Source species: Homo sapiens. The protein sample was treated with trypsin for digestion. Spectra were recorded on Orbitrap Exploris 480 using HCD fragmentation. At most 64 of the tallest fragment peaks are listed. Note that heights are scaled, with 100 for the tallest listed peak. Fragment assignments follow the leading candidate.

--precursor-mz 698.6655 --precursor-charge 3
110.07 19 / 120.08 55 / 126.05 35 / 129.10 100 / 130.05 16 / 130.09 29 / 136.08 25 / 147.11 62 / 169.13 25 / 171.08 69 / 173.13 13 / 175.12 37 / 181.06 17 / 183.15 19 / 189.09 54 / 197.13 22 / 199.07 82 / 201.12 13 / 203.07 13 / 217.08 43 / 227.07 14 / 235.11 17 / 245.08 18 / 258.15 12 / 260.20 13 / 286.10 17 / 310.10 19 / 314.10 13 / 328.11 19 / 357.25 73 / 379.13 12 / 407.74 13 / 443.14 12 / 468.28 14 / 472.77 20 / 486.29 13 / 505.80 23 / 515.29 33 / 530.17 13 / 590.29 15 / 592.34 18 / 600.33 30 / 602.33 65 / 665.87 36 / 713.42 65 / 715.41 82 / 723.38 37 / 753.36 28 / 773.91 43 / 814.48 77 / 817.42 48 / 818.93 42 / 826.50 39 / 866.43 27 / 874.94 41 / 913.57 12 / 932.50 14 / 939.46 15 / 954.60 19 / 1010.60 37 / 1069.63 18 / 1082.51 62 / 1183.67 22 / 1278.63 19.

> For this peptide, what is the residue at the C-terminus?
K (lysine).

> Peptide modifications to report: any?
No, nothing to report.

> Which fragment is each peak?
* 147.11 = y(1) +K
* 260.20 = y(2) +L
* 357.25 = y(3) +P
* 486.29 = y(4) +E
* 600.33 = y(5) +N
* 713.42 = y(6) +L
* 826.50 = y(7) +I
* 954.60 = y(8) +K
* 1069.63 = y(9) +D
* 1183.67 = y(10) +N
* 592.34 = y(10) 2+
* 665.87 = y(11) 2+ +F
* 723.38 = y(12) 2+ +D
* 773.91 = y(13) 2+ +T
* 817.42 = y(14) 2+ +S
* 874.94 = y(15) 2+ +D
* 939.46 = y(16) 2+ +E
* 217.08 = b(2) +ES
* 129.10 = y(1)-H2O
* 130.09 = y(1)-NH3
* 468.28 = y(4)-H2O
* 199.07 = b(2)-H2O
* 328.11 = b(3)-H2O
* 443.14 = b(4)-H2O
* 530.17 = b(5)-H2O
* 189.09 = a(2)
* 203.07 = internal DS
* 227.07 = internal ED-H2O
* 245.08 = internal ED
* 120.08 = imm(F)

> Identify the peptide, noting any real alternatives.
ESEDSTDFNDKILNEPLK - very strong, 99%
Likely co-fragmented peptide: KYEQGFITDPVVLSPKDR/3 at m/z 698.04, with y(1) 175.12, y(4) 515.29, y(5) 602.33, y(6) 715.41, b(6) 753.36, y(7) 814.48, y(9) 1010.60, b(9) 1082.51